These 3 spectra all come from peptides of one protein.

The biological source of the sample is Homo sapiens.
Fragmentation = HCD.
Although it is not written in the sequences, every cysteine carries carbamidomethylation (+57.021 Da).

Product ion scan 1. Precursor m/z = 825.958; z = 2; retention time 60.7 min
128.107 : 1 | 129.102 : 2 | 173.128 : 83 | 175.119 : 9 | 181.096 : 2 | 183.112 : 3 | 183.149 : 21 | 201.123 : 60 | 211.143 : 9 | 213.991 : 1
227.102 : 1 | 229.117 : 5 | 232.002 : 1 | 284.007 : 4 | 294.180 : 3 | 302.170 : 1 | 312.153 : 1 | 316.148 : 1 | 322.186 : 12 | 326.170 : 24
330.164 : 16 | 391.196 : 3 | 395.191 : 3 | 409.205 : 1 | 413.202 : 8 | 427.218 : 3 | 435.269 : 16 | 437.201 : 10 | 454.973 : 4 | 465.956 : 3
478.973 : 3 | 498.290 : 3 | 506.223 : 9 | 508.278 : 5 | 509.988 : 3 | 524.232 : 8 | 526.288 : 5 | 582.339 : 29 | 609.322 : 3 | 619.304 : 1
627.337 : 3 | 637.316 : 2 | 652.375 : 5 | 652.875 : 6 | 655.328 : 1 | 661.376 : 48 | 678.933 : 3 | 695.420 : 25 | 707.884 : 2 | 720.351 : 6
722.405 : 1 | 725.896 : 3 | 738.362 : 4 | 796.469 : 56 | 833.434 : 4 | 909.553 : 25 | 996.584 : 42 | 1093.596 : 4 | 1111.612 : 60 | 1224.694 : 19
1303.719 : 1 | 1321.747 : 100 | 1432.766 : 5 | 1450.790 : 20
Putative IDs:
* TVEPLDSLTLFLFR (secure, 99%)
Annotation: 175.119 (y1), 322.186 (y2), 435.269 (y3), 582.339 (y4), 695.420 (y5), 796.469 (y6), 909.553 (y7), 996.584 (y8), 1111.612 (y9), 1224.694 (y10), 1321.747 (y11), 661.376 (y11(2+)), 1450.790 (y12), 725.896 (y12(2+)), 201.123 (b2), 330.164 (b3), 427.218 (b4), 655.328 (b6), 1093.596 (y9-H2O), 652.375 (y11-H2O(2+)), 1432.766 (y12-H2O), 183.112 (b2-H2O), 312.153 (b3-H2O), 409.205 (b4-H2O), 637.316 (b6-H2O), 173.128 (a2), 302.170 (a3), 183.149 (internal-PL-CO), 211.143 (internal-PL), 227.102 (internal-EP), 229.117 (internal-VE), 316.148 (internal-LDS), 326.170 (internal-VEP), 413.202 (internal-PLDS), 526.288 (internal-PLDSL), 652.875 (y11-H2O(2+)+i)

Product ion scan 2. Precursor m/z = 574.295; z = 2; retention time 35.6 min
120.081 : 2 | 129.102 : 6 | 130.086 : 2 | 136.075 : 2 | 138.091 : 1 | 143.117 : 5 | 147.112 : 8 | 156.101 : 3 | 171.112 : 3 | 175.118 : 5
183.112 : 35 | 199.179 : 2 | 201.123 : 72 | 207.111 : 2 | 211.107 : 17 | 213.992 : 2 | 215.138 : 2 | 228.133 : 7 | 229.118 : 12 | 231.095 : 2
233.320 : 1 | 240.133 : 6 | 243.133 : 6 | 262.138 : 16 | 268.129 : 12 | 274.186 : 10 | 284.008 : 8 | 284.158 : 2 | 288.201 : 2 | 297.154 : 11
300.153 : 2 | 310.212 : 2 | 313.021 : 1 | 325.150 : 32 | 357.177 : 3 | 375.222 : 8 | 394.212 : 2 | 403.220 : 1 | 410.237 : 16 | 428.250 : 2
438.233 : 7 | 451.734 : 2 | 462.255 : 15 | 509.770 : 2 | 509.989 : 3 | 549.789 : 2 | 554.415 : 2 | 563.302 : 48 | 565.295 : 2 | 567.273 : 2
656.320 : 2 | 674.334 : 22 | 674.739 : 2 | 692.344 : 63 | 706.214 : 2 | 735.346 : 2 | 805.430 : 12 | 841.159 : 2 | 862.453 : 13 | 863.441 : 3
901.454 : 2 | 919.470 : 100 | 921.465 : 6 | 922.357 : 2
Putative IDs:
* EVGGLETSLDK (secure, 99%)
Annotation: 147.112 (y1), 262.138 (y2), 375.222 (y3), 462.255 (y4), 563.302 (y5), 692.344 (y6), 805.430 (y7), 403.220 (y7(2+)), 862.453 (y8), 919.470 (y9), 509.770 (y10(2+)), 229.118 (b2), 129.102 (y1-H2O), 130.086 (y1-NH3), 674.334 (y6-H2O), 394.212 (y7-H2O(2+)), 901.454 (y9-H2O), 211.107 (b2-H2O), 268.129 (b3-H2O), 325.150 (b4-H2O), 438.233 (b5-H2O), 567.273 (b6-H2O), 201.123 (a2), 565.295 (prec-H2O(2+)), 143.117 (internal-GL-CO), 171.112 (internal-GL), 215.138 (internal-LE-CO), 228.133 (internal-GGL), 231.095 (internal-ET), 243.133 (internal-LE), 300.153 (internal-GLE), 357.177 (internal-GGLE)

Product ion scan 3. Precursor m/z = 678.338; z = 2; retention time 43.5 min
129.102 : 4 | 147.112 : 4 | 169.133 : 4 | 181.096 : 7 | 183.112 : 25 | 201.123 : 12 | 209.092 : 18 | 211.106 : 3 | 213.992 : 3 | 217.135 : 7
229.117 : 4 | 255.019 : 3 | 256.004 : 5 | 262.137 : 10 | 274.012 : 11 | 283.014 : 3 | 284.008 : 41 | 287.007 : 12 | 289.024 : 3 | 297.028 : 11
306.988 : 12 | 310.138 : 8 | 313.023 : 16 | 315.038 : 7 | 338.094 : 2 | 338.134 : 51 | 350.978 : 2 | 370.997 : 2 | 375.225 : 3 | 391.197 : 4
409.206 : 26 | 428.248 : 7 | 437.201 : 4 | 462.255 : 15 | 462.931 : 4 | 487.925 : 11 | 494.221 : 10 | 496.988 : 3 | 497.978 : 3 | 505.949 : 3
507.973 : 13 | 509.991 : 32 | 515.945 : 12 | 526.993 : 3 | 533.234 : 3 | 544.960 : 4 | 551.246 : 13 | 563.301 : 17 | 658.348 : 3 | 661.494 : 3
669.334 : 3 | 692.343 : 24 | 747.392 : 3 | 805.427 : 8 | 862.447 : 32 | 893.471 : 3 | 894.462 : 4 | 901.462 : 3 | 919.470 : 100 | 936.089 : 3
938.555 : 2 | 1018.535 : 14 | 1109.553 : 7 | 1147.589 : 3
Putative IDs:
* (-17.03)-QPEVGGLETSLDK (secure, 99%)
Annotation: 147.112 (y1), 262.137 (y2), 375.225 (y3), 462.255 (y4), 563.301 (y5), 692.343 (y6), 805.427 (y7), 862.447 (y8), 919.470 (y9), 1018.535 (y10), 1147.589 (y11), 209.092 (b2), 338.134 (b3), 437.201 (b4), 494.221 (b5), 551.246 (b6), 129.102 (y1-H2O), 901.462 (y9-H2O), 533.234 (b6-H2O), 181.096 (a2), 310.138 (a3), 409.206 (a4), 669.334 (prec-H2O(2+)), 183.112 (internal-SL-H2O), 201.123 (internal-SL), 211.106 (internal-EV-H2O), 229.117 (internal-EV)

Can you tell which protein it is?
Intercellular adhesion molecule 2 (ICAM2, P13598).

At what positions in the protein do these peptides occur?
QPEVGGLETSLDK (54-66), EVGGLETSLDK (56-66), TVEPLDSLTLFLFR (138-151).

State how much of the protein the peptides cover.
Coverage = 27/275 residues = 10%.